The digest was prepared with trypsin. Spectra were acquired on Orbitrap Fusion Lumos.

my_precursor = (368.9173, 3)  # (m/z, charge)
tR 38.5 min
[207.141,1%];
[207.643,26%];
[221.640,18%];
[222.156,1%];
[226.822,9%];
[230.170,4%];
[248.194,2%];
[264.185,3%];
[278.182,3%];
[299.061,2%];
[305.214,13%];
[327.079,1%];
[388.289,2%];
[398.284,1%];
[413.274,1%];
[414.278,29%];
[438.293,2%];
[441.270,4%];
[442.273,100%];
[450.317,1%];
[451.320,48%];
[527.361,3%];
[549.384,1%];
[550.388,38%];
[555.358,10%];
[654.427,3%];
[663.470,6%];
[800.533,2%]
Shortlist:
#1 ITRAIVK(tmtpro)	likely
Measured neutral mass: 1103.730 Da
Fragment annotation: 451.320 (y1); 550.388 (y2); 663.470 (y3); 442.273 (b4); 221.640 (b4(2+)); 555.358 (b5); 278.182 (b5(2+)); 654.427 (b6); 414.278 (a4); 527.361 (a5); 305.214 (tag ion)